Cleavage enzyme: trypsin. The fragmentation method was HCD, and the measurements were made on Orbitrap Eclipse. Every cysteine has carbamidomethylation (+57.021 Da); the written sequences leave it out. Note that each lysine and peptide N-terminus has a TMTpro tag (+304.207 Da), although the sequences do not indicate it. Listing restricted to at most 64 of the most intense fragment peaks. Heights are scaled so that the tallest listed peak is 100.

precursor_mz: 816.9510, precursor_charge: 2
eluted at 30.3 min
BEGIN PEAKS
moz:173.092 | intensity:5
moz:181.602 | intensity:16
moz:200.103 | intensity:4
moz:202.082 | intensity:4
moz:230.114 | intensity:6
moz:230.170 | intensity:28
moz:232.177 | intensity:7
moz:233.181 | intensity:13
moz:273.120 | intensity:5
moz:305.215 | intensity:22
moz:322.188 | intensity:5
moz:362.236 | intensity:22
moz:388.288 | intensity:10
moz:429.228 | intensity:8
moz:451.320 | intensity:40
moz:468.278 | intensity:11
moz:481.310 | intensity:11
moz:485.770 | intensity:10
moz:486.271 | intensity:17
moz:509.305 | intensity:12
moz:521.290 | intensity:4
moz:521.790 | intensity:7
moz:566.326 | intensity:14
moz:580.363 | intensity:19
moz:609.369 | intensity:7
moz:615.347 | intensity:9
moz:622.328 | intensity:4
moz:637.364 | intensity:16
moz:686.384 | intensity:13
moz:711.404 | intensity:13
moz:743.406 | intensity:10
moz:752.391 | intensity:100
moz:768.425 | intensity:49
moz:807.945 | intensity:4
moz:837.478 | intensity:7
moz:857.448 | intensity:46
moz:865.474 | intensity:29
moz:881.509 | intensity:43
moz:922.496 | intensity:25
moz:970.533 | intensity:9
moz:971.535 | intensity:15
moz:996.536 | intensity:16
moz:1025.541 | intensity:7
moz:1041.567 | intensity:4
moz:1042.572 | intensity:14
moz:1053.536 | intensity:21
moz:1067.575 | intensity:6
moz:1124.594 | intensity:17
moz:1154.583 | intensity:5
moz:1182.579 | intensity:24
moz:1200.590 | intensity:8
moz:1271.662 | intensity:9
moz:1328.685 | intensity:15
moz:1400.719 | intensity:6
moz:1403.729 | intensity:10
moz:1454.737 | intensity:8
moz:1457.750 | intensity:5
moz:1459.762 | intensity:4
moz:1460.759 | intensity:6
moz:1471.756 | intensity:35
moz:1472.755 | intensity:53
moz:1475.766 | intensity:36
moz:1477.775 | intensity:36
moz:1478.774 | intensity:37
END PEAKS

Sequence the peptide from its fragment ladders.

The 2+ precursor at m/z 816.9510 corresponds to a neutral mass of 1631.887 Da.

The y ions, taken from the C-terminus, build up from water plus a proton (19.018):
y1 451.320: +432.302 = K(+304.21)
y2 580.363: +129.043 = E
y3 711.404: +131.041 = M
y4 768.425: +57.021 = G
y5 881.509: +113.084 = L/I
y6 996.536: +115.027 = D
y7 1067.575: +71.039 = A
y8 1124.594: +57.019 = G
y9 1271.662: +147.068 = F
How far from the last y ion to MH+? 361.23 = G with the terminal +304.21

b ions read from the N-terminal end; the starting point is a proton (1.007):
b1 362.236: +361.229 = G with the terminal +304.21
b2 509.305: +147.069 = F
b3 566.326: +57.021 = G
b4 637.364: +71.038 = A
b5 752.391: +115.027 = D
b6 865.474: +113.083 = L/I
b7 922.496: +57.022 = G
b8 1053.536: +131.040 = M
b9 1182.579: +129.043 = E
Spacing between the final b ion and MH+ minus water: 432.31 = K(+304.21)

The matching sequence is GFGADIGMEK, which has a calculated mass of 1631.884 Da. Caveat: nothing in these steps tells L from I.

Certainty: very high, 99%
Peak identities:
305.215	whole tag
362.236	b1
451.320	y1
481.310	a2
509.305	b2
566.326	b3
580.363	y2
609.369	a4
637.364	b4
711.404	y3
752.391	b5
768.425	y4
807.945	precursor-H2O^2
837.478	a6
865.474	b6
881.509	y5
922.496	b7
996.536	y6
1025.541	a8
1053.536	b8
1067.575	y7
1124.594	y8
1154.583	a9
1182.579	b9
1271.662	y9